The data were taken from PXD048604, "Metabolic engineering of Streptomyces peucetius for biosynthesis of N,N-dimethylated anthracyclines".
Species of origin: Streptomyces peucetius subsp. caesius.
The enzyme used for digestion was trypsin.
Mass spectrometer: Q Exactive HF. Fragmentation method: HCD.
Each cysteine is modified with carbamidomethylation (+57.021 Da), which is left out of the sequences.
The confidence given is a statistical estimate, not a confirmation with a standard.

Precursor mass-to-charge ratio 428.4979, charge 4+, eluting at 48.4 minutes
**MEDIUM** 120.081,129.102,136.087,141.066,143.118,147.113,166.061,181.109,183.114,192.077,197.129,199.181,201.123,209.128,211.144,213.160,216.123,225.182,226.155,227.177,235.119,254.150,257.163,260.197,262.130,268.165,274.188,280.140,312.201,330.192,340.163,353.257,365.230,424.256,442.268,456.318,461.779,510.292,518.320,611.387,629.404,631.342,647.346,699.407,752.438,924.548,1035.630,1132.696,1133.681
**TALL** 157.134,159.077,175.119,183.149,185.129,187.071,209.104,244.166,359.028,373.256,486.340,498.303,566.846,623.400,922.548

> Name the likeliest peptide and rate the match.
* DALAAHPLGLEHLVVR	confident

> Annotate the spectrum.
int AL-CO at 157.134; a2 at 159.077; y1 at 175.119; int AH-CO at 181.109; int PL-CO at 183.149; int AL at 185.129; b2 at 187.071; int AH at 209.104; int PL at 211.144; int LV at 213.160; int HP at 235.119; y2-NH3 at 257.163; int PLG at 268.165; y2 at 274.188; int AAH at 280.140; y5 2+ at 312.201; y3 at 373.256; y8 2+ at 461.779; y4 at 486.340; int PLGLE at 510.292; y9 2+ at 518.320; y10 2+ at 566.846; y5 at 623.400; y6 at 752.438; y8 at 922.548; y9 at 1035.630

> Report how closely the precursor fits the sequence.
The deviation from the calculated m/z of 428.4967 is +2.8 ppm.

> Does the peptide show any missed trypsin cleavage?
No missed sites.